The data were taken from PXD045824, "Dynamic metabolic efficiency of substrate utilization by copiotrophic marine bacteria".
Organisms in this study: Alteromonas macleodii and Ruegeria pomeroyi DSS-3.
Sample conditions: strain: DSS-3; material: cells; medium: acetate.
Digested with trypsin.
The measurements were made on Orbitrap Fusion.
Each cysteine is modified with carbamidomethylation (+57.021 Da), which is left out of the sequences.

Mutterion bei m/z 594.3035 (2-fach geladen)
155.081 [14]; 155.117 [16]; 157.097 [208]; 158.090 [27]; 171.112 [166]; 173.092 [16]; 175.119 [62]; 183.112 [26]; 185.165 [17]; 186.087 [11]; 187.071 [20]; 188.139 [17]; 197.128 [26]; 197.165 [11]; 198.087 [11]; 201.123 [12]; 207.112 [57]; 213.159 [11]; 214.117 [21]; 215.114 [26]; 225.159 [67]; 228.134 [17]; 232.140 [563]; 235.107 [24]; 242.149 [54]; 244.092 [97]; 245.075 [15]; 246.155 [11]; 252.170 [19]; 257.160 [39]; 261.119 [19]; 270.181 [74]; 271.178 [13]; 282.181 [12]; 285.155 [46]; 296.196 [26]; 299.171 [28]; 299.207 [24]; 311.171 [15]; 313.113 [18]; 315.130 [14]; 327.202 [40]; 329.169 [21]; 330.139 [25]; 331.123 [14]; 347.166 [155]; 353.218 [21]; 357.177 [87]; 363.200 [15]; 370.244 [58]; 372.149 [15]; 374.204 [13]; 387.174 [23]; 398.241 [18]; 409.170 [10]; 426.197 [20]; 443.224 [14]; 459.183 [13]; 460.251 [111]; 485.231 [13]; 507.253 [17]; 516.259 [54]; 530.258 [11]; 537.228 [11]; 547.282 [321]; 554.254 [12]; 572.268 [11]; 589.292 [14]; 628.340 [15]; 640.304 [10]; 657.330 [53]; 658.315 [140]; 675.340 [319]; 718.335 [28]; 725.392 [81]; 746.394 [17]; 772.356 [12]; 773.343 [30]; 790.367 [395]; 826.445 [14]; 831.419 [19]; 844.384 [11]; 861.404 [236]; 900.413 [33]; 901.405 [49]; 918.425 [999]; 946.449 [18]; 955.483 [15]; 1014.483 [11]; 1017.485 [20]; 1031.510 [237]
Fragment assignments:
- b2, 157.097
- y1-NH3, 158.090
- internal LG, 171.112
- y1, 175.119
- internal SI-H2O, 183.112
- internal VL-CO, 185.165
- internal AD, 187.071
- internal SI, 201.123
- internal VL, 213.159
- y2-NH3, 215.114
- y2, 232.140
- internal LGA, 242.149
- internal DQ, 244.092
- b3-H2O, 252.170
- b3, 270.181
- a4, 299.207
- internal DQS-H2O, 313.113
- internal ADQ, 315.130
- b4, 327.202
- y6-H2O^2, 329.169
- y3-NH3, 330.139
- internal DQS, 331.123
- y3, 347.166
- internal LGAD, 357.177
- a5, 370.244
- internal GADQ, 372.149
- y7-NH3^2, 387.174
- b5, 398.241
- y4-NH3, 443.224
- y4, 460.251
- y10-H2O^2, 507.253
- y10^2, 516.259
- y5-NH3, 530.258
- y5, 547.282
- y6-H2O, 657.330
- y6-NH3, 658.315
- y6, 675.340
- y7-H2O, 772.356
- y7-NH3, 773.343
- y7, 790.367
- y8-NH3, 844.384
- y8, 861.404
- y9-H2O, 900.413
- y9-NH3, 901.405
- y9, 918.425
- y10-NH3, 1014.483
- y10, 1031.510
Likeliest peptide: GVLGADQSIDGR (prob. 0.99)
Molecular formula: C48H82N16O19
Error: -1.5 ppm
Explained intensity: 84%
Protein: Cytochrome c domain-containing protein (SPOA0039, Q5LLJ8)
Protein positions: 197-208
Neutral mass: 1186.592 Da
Order not shown by the fragments: G1-V2
Probable second peptide in the scan: SFETPGPVEAR (2+, m/z 595.29): b2 235.107, y2 246.155, y6 628.340, y7 725.392, y8 826.445, y9 955.483